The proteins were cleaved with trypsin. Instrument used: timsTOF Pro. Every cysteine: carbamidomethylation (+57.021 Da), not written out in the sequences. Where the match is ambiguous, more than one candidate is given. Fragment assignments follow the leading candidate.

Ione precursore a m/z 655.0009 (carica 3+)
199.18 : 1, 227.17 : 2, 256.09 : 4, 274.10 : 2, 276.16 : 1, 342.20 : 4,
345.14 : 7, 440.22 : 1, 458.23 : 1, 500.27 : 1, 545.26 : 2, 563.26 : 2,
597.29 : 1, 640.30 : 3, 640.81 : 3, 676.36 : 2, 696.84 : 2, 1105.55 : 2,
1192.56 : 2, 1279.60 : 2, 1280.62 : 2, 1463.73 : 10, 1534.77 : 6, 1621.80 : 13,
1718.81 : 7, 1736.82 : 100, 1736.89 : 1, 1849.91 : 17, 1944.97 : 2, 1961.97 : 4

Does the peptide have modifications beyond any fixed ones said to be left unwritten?
No, none.

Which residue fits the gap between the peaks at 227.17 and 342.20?
Spacing 115.03 -> aspartate (D), residue mass 115.03.

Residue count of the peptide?
It contains 19 residues.

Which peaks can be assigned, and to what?
276.16: y(2)
563.26: y(5)
676.36: y(6)
1105.55: y(10)
1192.56: y(11)
1279.60: y(12)
640.30: y(12)^2
696.84: y(13)^2
1463.73: y(14)
1534.77: y(15)
1621.80: y(16)
1736.82: y(17)
1849.91: y(18)
227.17: b(2)
342.20: b(3)
500.27: b(5)
458.23: y(4)-H2O
545.26: y(5)-H2O
1718.81: y(17)-H2O
199.18: a(2)
256.09: int DSA-H2O
274.10: int DSA
640.81: y(12)^2 13C
1280.62: y(12) 13C

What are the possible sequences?
LIDSAALSSGDKELSEAEK
Conf.: 0.99
Alternatives: none in contention

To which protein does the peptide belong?
Xaa-pro dipeptidyl-peptidase (CCNA_02237, A0A0H3CBJ5), residues 80 to 98.